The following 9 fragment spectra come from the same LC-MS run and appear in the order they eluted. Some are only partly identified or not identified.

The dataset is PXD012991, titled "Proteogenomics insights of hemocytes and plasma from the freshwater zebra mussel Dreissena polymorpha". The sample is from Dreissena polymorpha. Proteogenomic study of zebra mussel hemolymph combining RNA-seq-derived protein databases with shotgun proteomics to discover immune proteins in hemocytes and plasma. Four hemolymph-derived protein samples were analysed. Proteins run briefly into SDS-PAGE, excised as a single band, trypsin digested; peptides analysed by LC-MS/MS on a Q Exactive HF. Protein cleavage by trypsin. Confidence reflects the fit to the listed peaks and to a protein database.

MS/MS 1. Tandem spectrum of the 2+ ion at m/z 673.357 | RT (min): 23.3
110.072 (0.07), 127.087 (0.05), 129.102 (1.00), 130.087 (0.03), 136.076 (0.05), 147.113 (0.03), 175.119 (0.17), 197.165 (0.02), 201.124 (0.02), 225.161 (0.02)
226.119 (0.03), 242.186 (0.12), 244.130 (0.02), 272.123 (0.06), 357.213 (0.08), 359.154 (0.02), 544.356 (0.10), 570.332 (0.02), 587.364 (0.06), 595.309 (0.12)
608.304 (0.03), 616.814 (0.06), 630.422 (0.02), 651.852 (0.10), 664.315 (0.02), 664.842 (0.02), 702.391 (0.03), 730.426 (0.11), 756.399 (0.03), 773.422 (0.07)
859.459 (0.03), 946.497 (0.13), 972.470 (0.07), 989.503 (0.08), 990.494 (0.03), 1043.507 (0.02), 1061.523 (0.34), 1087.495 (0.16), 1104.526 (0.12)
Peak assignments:
175.119,y1 +R
587.364,y4 +LQK[Carbamyl]
702.391,y5 +D
773.422,y6 +A
989.503,y8 +SE
1104.526,y9 +D
616.814,y10 2+ +K
242.186,b2 +LK
357.213,b3 +D
570.332,y4-NH3
756.399,y6-NH3
972.470,y8-NH3
1087.495,y9-NH3
608.304,y10-NH3 2+
225.161,b2-NH3
664.842,prec-NH3 2+
What it could be:
- LKDSEADLQK[Carbamyl]R (confidence 0.65)

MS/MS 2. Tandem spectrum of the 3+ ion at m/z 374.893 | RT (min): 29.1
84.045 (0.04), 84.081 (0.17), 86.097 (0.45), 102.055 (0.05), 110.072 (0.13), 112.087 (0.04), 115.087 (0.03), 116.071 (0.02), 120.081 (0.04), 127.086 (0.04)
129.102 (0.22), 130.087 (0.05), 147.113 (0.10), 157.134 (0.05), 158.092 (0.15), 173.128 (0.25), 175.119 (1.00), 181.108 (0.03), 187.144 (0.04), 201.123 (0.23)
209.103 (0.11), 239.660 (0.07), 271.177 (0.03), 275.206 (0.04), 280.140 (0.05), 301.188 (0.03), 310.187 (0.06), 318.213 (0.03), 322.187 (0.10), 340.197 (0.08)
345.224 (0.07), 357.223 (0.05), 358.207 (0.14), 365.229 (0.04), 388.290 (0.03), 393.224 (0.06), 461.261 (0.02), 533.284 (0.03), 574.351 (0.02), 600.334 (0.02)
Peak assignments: none
What it could be: unknown

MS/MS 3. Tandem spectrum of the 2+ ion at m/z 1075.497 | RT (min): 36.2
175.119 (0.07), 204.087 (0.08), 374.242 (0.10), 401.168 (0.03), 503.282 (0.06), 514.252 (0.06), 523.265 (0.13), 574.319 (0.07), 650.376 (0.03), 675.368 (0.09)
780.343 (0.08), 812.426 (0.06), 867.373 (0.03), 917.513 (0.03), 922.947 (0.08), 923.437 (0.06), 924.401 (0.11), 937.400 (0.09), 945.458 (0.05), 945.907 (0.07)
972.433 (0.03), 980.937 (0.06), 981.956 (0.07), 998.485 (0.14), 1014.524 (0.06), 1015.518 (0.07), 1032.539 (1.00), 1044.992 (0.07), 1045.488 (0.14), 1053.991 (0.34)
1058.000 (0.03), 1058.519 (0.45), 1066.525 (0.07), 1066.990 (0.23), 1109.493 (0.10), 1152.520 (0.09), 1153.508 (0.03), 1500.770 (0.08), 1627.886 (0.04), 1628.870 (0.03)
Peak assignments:
374.242,y3 +NLK
503.282,y4 +E
574.319,y5 +A
675.368,y6 +T
812.426,y7 +H
998.485,y9 +GE
922.947,y16 2+
945.907,b16 2+
937.400,b16-NH3 2+
1066.990,prec-NH3 2+
What it could be:
- [Carbamyl]-FDEGKNRFDGEHTAENLK (confidence 0.30)

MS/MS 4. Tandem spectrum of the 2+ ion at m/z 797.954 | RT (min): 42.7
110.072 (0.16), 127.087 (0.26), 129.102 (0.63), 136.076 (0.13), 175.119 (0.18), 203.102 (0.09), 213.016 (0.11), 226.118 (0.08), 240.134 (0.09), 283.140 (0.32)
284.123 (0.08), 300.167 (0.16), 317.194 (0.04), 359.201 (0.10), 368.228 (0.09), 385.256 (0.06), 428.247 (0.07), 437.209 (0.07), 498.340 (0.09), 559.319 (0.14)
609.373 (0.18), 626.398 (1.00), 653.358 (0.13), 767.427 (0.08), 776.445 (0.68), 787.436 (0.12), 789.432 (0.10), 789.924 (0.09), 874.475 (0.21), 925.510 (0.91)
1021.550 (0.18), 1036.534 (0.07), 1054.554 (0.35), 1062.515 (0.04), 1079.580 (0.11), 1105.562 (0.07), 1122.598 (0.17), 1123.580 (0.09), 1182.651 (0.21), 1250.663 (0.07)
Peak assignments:
175.119,y1 +R
317.194,y3 +AA
626.398,y6 +PLV
925.510,y9 +PSD
1054.554,y10 +E
1182.651,y11 +K
300.167,b3 +K[Carbamyl]AG
609.373,y6-NH3
1036.534,y10-H2O
226.118,b2-NH3
283.140,b3-NH3
653.358,b6-NH3
789.432,prec-NH3 2+
What it could be:
- K[Carbamyl]AGLKEPSDPLVAAR (confidence 0.70)
- KAGLK[Carbamyl]EPSDPLVAAR (confidence 0.15)
Same sequence; the site is what is uncertain.

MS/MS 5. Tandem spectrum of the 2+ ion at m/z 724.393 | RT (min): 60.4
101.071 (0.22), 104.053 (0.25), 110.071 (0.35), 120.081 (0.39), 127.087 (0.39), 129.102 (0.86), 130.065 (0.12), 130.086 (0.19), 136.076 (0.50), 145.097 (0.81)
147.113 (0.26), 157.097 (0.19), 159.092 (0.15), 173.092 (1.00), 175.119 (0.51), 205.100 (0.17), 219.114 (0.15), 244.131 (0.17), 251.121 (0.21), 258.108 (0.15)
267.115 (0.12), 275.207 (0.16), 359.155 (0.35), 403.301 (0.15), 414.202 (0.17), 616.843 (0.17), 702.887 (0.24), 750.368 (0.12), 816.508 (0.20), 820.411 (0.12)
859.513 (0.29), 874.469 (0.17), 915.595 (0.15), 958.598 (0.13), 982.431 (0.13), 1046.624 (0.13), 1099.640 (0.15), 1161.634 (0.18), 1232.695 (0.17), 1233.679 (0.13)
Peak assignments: none
What it could be: unknown

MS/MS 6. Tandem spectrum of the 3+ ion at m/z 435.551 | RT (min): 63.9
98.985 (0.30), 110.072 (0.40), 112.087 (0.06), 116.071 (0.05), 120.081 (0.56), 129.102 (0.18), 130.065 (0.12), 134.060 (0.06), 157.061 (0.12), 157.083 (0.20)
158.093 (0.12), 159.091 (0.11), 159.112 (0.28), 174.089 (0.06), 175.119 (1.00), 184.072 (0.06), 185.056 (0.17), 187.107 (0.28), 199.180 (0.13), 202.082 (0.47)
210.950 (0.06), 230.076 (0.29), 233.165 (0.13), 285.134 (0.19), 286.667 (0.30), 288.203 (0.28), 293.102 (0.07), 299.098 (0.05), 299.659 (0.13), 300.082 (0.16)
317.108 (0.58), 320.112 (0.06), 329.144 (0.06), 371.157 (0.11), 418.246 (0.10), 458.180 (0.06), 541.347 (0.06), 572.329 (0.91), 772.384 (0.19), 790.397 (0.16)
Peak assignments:
175.119,y1 +R
288.203,y2 +L
572.329,y4 +HF
286.667,y4 2+
790.397,y5 +W[Dioxidation]
187.107,b2 +VS
158.093,y1-NH3
418.246,y3-NH3
159.112,a2
174.089,int SN-CO
184.072,int SN-H2O
202.082,int SN
230.076,int ND
285.134,int HF
299.098,int SND-H2O
317.108,int SND
329.144,int NDV
110.072,Imm-H
112.087,Imm-R-NH3
120.081,Imm-F
159.091,Imm-W
What it could be:
- VSNDVW[Dioxidation]HFLR (confidence 0.90)
Mods: dioxidation on W6 | Calculated mass: 1303.6309 Da | Intensity explained: 73% | Protein's organism: Dreissena polymorpha

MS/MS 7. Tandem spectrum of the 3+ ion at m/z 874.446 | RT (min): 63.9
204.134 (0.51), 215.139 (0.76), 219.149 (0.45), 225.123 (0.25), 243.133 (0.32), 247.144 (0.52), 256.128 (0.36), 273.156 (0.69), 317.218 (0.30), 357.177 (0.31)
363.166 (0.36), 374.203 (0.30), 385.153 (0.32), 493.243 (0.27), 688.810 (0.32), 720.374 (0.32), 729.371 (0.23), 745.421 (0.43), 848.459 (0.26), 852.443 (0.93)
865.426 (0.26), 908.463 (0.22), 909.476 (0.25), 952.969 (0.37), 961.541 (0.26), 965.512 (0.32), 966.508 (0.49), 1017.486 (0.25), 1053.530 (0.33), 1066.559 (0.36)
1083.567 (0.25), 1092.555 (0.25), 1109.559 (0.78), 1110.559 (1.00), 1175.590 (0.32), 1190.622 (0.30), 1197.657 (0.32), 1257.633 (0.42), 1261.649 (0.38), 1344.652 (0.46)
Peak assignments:
493.243,y4
720.374,y6 +QV
848.459,y7 +K
961.541,y8 +L
1190.622,y10 +ND
1261.649,y11 +A
952.969,y17 2+
1017.486,y18 2+ +E
273.156,b2 +TK[Carbamyl]
374.203,b3 +T
1197.657,y11-CH4SO
908.463,y16-H2O 2+
256.128,b2-NH3
357.177,b3-NH3
What it could be:
- TK[Carbamyl]TTLEAENTDLANDLKQVQM[Oxidation]AK (confidence 0.40)

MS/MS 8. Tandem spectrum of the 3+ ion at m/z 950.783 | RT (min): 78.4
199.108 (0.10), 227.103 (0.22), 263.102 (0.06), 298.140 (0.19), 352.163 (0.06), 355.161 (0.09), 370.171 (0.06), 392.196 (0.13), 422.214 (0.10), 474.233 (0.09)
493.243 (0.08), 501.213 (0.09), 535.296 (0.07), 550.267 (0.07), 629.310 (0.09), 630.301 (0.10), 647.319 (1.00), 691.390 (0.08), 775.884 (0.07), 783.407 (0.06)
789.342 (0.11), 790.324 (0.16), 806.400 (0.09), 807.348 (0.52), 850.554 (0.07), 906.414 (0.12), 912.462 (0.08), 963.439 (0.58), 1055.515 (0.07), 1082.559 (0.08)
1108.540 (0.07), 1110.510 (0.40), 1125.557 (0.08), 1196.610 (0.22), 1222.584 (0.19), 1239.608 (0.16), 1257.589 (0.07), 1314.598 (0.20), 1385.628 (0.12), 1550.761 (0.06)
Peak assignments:
392.196,y3 +NMK
493.243,y4 +T
550.267,y5 +G
647.319,y6 +P
807.348,y7 +C[Carbamidomethyl]
906.414,y8 +V
963.439,y9 +G
1110.510,y10 +F
1257.589,y11 +F
1314.598,y12 +G
1385.628,y13 +A
263.102,b2 +FD
1125.557,b10
1239.608,b11 +N
629.310,y6-H2O
789.342,y7-H2O
790.324,y7-NH3
1108.540,b10-NH3
1222.584,b11-NH3
199.108,int PE-CO
227.103,int PE
298.140,int PEA
352.163,int GFF
355.161,int PEAG
370.171,int PGTN
422.214,int HGIN
501.213,int PGTNM
What it could be:
- FDK[Carbamyl]DGVLHGINPEAGFFGVC[Carbamidomethyl]PGTNMK (confidence 0.90)
Mods: carbamylation on K3 and carbamidomethylation on C20 | Calculated mass: 2849.3265 Da | Intensity explained: 82% | Protein's organism: Dreissena polymorpha

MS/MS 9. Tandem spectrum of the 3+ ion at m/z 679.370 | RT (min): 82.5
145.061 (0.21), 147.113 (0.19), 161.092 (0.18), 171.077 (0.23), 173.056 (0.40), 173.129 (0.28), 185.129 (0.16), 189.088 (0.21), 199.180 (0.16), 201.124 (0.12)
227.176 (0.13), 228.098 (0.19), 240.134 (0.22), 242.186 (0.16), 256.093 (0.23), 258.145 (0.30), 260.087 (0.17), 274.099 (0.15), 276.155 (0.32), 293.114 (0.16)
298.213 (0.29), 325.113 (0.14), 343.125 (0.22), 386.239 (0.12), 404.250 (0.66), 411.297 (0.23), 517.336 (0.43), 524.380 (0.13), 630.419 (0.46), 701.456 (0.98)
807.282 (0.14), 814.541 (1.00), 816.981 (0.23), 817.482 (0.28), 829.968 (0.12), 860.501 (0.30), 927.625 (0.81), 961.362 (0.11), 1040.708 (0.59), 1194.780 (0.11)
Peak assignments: none
What it could be: no peptide assigned